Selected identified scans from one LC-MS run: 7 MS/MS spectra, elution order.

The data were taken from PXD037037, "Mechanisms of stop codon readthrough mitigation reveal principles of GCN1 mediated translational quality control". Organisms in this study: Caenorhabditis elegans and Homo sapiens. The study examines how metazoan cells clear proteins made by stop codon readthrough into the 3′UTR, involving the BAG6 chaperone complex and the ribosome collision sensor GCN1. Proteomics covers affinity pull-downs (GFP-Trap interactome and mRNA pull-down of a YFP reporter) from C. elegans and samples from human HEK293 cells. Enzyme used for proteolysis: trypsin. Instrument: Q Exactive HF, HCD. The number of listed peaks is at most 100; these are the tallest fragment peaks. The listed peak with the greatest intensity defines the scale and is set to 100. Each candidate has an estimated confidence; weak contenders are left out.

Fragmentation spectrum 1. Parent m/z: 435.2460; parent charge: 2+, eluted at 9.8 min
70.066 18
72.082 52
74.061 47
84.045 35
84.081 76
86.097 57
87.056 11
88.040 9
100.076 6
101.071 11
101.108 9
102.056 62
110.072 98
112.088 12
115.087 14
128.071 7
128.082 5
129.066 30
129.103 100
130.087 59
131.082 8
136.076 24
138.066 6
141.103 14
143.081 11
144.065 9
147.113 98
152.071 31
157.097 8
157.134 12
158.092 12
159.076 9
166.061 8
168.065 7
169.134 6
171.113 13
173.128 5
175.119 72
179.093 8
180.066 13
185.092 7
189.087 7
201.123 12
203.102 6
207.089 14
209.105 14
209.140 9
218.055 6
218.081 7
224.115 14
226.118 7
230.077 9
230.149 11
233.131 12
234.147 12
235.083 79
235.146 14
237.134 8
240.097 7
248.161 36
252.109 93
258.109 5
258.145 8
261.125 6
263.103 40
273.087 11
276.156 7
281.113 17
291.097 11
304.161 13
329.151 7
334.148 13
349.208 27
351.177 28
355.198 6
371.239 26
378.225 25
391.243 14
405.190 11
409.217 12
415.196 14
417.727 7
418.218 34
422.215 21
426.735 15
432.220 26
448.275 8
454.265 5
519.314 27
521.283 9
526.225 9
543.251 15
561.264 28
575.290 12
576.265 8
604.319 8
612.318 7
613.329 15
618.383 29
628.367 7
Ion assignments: 72.082 imm(V) | 74.061 imm(T) | 84.081 imm(K-NH3) | 87.056 a1 | 101.108 imm(K) | 110.072 imm(H) | 129.103 y1-H2O | 130.087 y1-NH3 | 147.113 y1 | 224.115 a2 | 230.149 y2-H2O | 235.083 b2-NH3 | 248.161 y2 | 252.109 b2 | 334.148 b3-NH3 | 349.208 y3 | 351.177 b3 | 378.225 y7^2+ | 405.190 b4-NH3 | 422.215 b4 | 426.735 parent-NH3^2+ | 448.275 y4 | 519.314 y5 | 521.283 b5 | 604.319 b6-H2O | 618.383 y6
Putative IDs:
  NHVAVTTK: 99%
Molecular formula: C37H64N12O12
Theoretical neutral mass: 868.4767 Da
Source protein: Zinc finger protein lin-13 (lin-13, Q11107)
Residues: 1921-1928
Organism: Caenorhabditis elegans

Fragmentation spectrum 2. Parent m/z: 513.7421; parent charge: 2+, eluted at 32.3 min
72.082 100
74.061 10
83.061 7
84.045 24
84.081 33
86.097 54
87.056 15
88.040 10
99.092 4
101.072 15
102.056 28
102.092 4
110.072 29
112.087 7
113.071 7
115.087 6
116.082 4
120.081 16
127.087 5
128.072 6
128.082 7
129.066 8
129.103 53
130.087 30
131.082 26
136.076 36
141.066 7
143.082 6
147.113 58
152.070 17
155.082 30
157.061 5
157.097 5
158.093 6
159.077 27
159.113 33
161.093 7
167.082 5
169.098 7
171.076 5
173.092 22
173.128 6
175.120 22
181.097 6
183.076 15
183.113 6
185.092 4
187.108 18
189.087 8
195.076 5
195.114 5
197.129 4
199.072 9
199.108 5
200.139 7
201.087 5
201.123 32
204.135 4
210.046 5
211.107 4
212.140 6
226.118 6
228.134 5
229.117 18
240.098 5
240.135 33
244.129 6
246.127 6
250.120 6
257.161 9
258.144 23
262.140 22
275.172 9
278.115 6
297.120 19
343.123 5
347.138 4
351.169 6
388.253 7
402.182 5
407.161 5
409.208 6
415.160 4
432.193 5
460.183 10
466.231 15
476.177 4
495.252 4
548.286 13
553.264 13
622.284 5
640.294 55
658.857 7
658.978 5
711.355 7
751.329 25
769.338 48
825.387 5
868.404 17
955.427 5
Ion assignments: 72.082 imm(V) | 84.045 imm(E-H2O) | 84.081 imm(K-NH3) | 88.040 imm(D) | 102.056 imm(E) | 120.081 imm(F) | 129.103 y1-H2O | 130.087 y1-NH3 | 131.082 a2 | 141.066 b2-H2O | 147.113 y1 | 159.077 b2 | 240.135 b3-H2O | 244.129 y2-H2O | 258.144 b3 | 262.140 y2 | 409.208 y3 | 466.231 y4 | 553.264 y5 | 622.284 y6-H2O | 640.294 y6 | 751.329 y7-H2O | 769.338 y7 | 868.404 y8
Putative IDs:
  ASVESSGFDK: 99%
Molecular formula: C43H67N11O18
Theoretical neutral mass: 1025.4666 Da
Source protein: DNA polymerase V (CELE_K04C2.2, Q21210)
Residues: 246-255
Organism: Caenorhabditis elegans

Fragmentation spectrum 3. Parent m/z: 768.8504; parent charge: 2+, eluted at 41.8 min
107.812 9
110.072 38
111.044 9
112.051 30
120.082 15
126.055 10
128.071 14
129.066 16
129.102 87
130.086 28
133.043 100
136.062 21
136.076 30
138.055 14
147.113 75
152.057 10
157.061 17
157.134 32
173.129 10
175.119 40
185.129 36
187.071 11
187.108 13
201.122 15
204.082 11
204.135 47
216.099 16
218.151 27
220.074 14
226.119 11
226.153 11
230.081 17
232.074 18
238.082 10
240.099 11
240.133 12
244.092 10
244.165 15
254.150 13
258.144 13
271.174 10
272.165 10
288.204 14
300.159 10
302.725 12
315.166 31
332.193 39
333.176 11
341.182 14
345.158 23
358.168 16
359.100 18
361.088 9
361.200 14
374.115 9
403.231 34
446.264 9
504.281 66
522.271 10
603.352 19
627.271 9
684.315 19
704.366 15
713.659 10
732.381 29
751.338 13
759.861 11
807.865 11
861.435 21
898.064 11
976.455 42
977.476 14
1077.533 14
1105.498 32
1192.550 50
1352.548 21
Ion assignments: 129.102 y1-H2O | 130.086 y1-NH3 | 133.043 imm(C(cam)) | 147.113 y1 | 157.134 a2 | 185.129 b2 | 201.122 y2-NH3 | 218.151 y2 | 315.166 y3-NH3 | 332.193 y3 | 345.158 b3 | 403.231 y4 | 504.281 y5 | 603.352 y6 | 732.381 y7 | 861.435 y8 | 976.455 y9 | 1105.498 y10 | 1192.550 y11 | 1352.548 y12
Putative IDs:
  IAC(+57.02)SEDEEVTANAK: 99%
Molecular formula: C61H101N17O27S
Theoretical neutral mass: 1535.6774 Da
Source protein: Interferon-related developmental regulator N-terminal domain-containing protein (CELE_F58B3.6, Q20965)
Residues: 171-184
Organism: Caenorhabditis elegans

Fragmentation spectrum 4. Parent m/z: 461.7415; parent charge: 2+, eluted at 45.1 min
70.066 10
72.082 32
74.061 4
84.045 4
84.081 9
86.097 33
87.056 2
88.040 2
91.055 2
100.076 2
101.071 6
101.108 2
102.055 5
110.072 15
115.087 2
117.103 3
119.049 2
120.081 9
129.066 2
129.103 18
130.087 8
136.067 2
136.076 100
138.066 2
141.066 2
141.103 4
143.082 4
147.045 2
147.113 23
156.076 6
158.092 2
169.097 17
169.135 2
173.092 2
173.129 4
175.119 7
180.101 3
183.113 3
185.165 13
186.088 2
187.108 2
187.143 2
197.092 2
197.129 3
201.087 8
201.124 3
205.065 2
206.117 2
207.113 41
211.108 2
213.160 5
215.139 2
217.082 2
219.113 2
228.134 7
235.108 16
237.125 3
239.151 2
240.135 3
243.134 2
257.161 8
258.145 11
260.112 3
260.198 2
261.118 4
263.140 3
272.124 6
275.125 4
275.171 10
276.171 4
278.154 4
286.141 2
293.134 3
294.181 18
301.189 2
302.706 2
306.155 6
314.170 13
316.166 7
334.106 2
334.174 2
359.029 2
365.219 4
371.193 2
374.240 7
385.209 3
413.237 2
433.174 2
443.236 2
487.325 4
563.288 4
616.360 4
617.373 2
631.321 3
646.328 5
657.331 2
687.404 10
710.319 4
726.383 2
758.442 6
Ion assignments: 72.082 imm(V) | 84.045 imm(E-H2O) | 84.081 imm(K-NH3) | 86.097 imm(L/I) | 101.108 imm(K) | 102.055 imm(E) | 129.103 y1-H2O | 130.087 y1-NH3 | 147.113 y1 | 185.165 a2 | 213.160 b2 | 278.154 y2 | 563.288 y5 | 646.328 y6-CH4SO | 710.319 y6
Putative IDs:
  VLM(+15.99)GEVMK: 95%
Molecular formula: C39H71N9O12S2
Theoretical neutral mass: 921.4664 Da
Source protein: V-type proton ATPase subunit D (vha-14, P34462)
Residues: 58-65
Organism: Caenorhabditis elegans

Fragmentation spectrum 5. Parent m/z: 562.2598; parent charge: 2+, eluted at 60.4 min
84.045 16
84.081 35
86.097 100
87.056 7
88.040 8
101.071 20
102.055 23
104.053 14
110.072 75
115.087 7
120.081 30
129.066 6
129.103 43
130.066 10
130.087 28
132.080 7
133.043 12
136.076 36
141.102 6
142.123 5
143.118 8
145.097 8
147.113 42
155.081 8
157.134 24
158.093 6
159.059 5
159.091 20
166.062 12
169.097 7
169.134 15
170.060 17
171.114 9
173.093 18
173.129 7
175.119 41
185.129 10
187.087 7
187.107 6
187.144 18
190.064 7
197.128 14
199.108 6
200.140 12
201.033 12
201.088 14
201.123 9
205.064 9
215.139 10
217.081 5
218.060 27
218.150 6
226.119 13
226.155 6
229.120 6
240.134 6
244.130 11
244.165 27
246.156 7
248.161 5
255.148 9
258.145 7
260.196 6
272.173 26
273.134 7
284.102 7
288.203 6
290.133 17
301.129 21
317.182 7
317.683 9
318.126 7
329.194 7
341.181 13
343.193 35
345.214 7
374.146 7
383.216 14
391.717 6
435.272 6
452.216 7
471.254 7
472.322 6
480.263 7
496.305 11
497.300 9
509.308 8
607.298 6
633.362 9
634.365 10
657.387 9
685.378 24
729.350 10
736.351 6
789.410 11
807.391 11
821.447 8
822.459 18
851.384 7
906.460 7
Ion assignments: 84.045 imm(E-H2O) | 84.081 imm(K-NH3) | 88.040 imm(D) | 102.055 imm(E) | 120.081 imm(F) | 129.103 y1-H2O | 130.087 y1-NH3 | 133.043 imm(C(cam)) | 147.113 y1 | 190.064 a2 | 218.060 b2 | 226.155 y2-H2O | 244.165 y2 | 345.214 y3 | 736.351 y6 | 807.391 y7 | 906.460 y8
Putative IDs:
  GC(+57.02)VAEFDTPK: 90%
Molecular formula: C48H74N12O17S
Theoretical neutral mass: 1122.5016 Da

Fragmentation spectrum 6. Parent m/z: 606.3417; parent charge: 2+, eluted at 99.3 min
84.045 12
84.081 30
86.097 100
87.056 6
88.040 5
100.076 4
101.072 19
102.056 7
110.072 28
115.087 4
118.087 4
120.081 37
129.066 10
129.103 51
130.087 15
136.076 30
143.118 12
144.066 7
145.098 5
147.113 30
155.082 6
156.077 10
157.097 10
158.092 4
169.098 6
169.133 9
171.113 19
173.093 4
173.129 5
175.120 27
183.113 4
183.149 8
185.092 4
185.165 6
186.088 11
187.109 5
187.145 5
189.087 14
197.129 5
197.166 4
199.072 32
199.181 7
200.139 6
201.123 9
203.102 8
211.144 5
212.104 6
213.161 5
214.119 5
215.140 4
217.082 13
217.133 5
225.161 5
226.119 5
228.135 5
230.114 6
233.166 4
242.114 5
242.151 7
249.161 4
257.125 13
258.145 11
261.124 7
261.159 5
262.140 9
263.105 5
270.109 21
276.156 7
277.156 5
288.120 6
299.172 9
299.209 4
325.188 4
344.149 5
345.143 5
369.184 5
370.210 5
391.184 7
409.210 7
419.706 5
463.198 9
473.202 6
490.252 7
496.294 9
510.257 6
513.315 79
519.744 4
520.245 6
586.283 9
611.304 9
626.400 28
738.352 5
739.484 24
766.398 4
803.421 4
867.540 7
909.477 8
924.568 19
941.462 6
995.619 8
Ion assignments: 84.045 imm(Q-NH3) | 86.097 imm(L/I) | 88.040 a1 | 101.072 imm(Q) | 158.092 y1-NH3 | 175.120 y1 | 189.087 a2 | 199.072 b2-H2O | 212.104 internal TAG-H2O | 217.082 b2 | 230.114 internal TAG | 257.125 internal AGQ | 270.109 b3-H2O | 288.120 b3 | 299.172 internal GQL | 345.143 b4 | 370.210 internal AGQL | 473.202 b5 | 496.294 y4-NH3 | 513.315 y4 | 586.283 b6 | 626.400 y5 | 739.484 y6 | 867.540 y7 | 924.568 y8
Putative IDs:
  DTAGQLIPLQR: 99%
Molecular formula: C52H90N16O17
Theoretical neutral mass: 1210.6670 Da
Source protein: E3 ubiquitin-protein ligase UBR5 (ubr-5, G5EDT9)
Residues: 829-839
Organism: Caenorhabditis elegans

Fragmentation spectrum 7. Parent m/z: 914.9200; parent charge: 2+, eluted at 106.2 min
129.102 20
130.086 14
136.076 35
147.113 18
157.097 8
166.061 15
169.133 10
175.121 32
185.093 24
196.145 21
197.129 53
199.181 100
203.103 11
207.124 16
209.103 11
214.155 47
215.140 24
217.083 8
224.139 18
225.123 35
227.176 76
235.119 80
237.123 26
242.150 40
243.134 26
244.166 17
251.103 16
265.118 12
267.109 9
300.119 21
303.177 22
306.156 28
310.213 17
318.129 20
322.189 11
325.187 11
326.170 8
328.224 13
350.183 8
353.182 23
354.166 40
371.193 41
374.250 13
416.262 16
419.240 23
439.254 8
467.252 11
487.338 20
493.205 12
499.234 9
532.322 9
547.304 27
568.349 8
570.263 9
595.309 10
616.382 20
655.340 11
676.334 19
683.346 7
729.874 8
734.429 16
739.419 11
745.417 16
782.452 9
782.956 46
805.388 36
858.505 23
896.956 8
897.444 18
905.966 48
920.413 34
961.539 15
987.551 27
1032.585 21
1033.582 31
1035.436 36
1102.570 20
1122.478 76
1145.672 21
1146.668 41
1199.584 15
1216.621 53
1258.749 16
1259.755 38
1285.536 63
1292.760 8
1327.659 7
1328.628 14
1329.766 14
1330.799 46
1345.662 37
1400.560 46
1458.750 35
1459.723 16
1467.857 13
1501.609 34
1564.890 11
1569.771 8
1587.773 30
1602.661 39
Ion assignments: 136.076 imm(Y) | 175.121 y1 | 199.181 a2 | 227.176 b2 | 300.119 internal TTD-H2O | 303.177 y2 | 310.213 b3-H2O | 318.129 internal TTD | 328.224 b3 | 416.262 y3 | 547.304 y4 | 805.388 y6 | 920.413 y7 | 1035.436 y8 | 1122.478 y9 | 1285.536 y10 | 1400.560 y11 | 1501.609 y12 | 1602.661 y13
Putative IDs:
  LLTTDYSDDEEMLQR: 99%
Molecular formula: C76H121N19O31S
Theoretical neutral mass: 1827.8197 Da
Source protein: Exportin-7 (xpo-7, Q18476)
Residues: 679-693
Organism: Caenorhabditis elegans
Further peaks fit a co-eluting peptide: QLELENDELEELRAK, charge 2, m/z 914.97; its peaks: 147.113 y1 | 242.150 b2 | 371.193 b3 | 374.250 y3 | 487.338 y4 | 616.382 y5 | 745.417 y6 | 858.505 y7 | 987.551 y8 | 1102.570 y9 | 1216.621 y10 | 1345.662 y11 | 1458.750 y12